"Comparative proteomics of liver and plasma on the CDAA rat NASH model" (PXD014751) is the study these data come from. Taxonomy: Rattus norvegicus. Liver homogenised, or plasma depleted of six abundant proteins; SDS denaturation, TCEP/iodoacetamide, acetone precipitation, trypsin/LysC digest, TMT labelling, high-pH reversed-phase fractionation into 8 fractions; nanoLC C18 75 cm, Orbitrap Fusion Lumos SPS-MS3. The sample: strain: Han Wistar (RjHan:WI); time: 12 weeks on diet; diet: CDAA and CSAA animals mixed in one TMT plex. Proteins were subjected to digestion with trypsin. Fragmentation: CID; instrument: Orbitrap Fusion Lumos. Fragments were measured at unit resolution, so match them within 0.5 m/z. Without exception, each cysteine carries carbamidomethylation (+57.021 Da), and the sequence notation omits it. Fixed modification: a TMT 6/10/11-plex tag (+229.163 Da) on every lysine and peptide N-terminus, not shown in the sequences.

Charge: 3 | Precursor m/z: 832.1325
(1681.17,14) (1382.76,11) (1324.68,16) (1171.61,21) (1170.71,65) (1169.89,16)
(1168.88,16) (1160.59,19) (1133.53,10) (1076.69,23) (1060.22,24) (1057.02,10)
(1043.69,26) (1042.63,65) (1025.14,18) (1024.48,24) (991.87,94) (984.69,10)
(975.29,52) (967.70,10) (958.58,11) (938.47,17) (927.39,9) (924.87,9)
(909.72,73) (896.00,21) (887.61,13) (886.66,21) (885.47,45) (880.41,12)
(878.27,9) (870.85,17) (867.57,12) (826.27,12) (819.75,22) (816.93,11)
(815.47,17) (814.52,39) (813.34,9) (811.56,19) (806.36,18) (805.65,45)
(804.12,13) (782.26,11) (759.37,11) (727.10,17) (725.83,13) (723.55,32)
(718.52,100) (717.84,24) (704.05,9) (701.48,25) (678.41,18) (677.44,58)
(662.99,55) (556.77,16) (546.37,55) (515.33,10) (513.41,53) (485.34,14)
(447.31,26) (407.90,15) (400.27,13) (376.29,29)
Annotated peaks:
* 376.29 = y1
* 447.31 = y2
* 546.37 = y3
* 677.44 = y4
* 814.52 = y5
* 407.90 = y5 2+
* 885.47 = y6
* 1324.68 = y10
* 662.99 = y10 2+
* 727.10 = y11 2+
* 813.34 = y13 2+
* 991.87 = y16 2+
* 1076.69 = y18 2+
* 400.27 = b2
* 513.41 = b3
* 723.55 = b5
* 1042.63 = b8
* 1170.71 = b9
* 1382.76 = b11
* 805.65 = b13 2+
* 909.72 = b15 2+
* 975.29 = b16 2+
* 1024.48 = b17 2+
* 1060.22 = b18 2+
* 867.57 = y6-H2O
* 804.12 = y13-H2O 2+
* 485.34 = a3
* 826.27 = precursor-H2O 3+
* 678.41 = y4 13C
* 815.47 = y5 13C
* 1043.69 = b8 13C
* 1171.61 = b9 13C
Match: IGIPLFGDQPDNIAHMVAK, 99%
Mods: only the fixed ones | Elemental formula: C108[13C]8H186N26[15N]2O30S | Explained intensity: 66% | Bond coverage: 14 of 18 | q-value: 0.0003